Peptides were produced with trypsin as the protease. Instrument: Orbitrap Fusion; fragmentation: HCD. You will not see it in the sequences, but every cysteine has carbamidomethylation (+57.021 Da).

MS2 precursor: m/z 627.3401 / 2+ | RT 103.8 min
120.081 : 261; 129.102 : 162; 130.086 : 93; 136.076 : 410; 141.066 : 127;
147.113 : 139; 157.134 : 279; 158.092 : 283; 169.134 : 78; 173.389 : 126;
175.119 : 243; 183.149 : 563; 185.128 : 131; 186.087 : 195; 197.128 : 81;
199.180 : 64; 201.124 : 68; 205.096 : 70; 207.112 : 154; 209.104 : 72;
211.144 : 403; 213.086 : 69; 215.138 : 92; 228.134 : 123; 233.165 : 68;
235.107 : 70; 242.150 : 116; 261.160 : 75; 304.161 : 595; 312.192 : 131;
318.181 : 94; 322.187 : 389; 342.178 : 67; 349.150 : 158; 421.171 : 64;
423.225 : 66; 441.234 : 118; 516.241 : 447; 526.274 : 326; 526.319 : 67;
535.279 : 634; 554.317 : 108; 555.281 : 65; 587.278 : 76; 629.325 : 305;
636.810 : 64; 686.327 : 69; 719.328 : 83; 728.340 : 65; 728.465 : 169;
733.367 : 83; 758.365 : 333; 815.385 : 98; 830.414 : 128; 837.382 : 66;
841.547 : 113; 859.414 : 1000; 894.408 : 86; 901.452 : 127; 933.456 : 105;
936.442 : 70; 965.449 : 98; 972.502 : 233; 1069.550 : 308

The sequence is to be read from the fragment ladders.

Precursor at m/z 627.3401 and 2+, hence neutral mass 1252.666 Da.

y series, C-terminal end first, starting from the mass of water plus a proton (19.018):
y1 175.119: +156.101 = R
y2 304.161: +129.042 = E
y4 516.241: +212.080 = a gap, perhaps D + P
y5 629.325: +113.084 = L/I
y6 758.365: +129.040 = E
y7 859.414: +101.049 = T
y8 972.502: +113.088 = L/I
y9 1069.550: +97.048 = P
MH+ - last y ion: 184.12 = a gap, perhaps A + L/I

Result: (184.12 Da)PLTEL(212.080 Da)ER, incomplete where a mass is shown. Read L as L or I.

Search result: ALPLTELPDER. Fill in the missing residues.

AL accounts for the 184.12 gap (calc. 184.121).
PD accounts for the 212.080 gap (calc. 212.080).
Peptide mass: 1252.666 Da (calculated).

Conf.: confident, 99%
Fragment matches: 157.134 a2 | 158.092 y1-NH3 | 175.119 y1 | 183.149 internal-LP-CO | 185.128 b2 | 197.128 internal-LT-H2O | 211.144 internal-LP | 213.086 internal-PD | 215.138 internal-LT | 304.161 y2 | 312.192 internal-PLT | 441.234 internal-PLTE | 516.241 y4 | 526.274 y9-H2O²⁺ | 535.279 y9²⁺ | 554.317 internal-PLTEL | 629.325 y5 | 758.365 y6 | 859.414 y7 | 972.502 y8 | 1069.550 y9